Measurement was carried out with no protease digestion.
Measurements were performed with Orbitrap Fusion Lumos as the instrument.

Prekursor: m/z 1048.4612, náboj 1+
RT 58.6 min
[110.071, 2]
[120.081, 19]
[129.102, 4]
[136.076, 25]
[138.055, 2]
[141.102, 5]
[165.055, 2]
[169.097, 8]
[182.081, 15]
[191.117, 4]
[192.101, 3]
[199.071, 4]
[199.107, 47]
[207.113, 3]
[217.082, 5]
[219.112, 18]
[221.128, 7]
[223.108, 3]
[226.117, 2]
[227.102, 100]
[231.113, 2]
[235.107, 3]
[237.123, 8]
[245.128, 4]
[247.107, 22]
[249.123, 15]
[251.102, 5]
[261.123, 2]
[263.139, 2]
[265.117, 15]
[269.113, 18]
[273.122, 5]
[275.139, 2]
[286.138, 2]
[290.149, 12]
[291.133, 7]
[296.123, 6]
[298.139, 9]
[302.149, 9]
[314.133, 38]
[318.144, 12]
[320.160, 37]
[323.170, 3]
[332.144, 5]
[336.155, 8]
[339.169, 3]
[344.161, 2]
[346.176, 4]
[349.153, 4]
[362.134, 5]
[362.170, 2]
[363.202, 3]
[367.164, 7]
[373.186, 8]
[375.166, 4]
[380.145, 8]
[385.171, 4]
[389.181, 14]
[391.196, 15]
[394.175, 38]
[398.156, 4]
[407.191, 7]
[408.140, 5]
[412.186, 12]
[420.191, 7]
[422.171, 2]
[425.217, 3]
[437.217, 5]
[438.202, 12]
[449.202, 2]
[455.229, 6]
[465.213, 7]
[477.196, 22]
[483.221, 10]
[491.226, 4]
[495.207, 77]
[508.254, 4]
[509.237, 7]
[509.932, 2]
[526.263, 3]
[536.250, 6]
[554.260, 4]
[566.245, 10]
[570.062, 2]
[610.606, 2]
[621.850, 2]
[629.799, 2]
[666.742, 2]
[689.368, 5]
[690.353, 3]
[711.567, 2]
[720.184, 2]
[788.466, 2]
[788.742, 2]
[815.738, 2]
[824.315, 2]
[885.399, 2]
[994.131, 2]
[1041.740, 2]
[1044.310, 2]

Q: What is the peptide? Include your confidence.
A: YTFAAPESY
Certainty: confident
Other possibilities: none close

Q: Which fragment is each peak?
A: 495.207 y4, 314.133 internal-PES, 320.160 internal-TFA, 136.076 immonium Y, 477.196 y4-H2O, 120.081 immonium F, 269.113 y2, 265.117 b2, 182.081 y1, 391.196 internal-TFAA, 412.186 b3, 290.149 internal-FAA, 483.221 b4, 566.245 y5, 302.149 internal-TFA-H2O, 298.139 internal-APE, 380.145 y3-H2O, 237.123 a2, 465.213 b4-H2O, 536.250 b5-H2O, 455.229 a4, 296.123 internal-PES-H2O, 251.102 y2-H2O, 385.171 internal-APES, 398.156 y3, 554.260 b5, 526.263 a5, 885.399 y8

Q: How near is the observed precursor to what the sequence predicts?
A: Since the calculated m/z is 1048.4622, the error works out to -1.0 ppm.

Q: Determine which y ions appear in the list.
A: y1, y2, y3, y4, y5 and y8.

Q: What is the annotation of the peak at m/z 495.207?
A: The ion at m/z 495.207 is y4, corresponding to the last 4 residues (PESY), charge 1+.

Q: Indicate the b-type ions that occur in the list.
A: b2, b3, b4 and b5.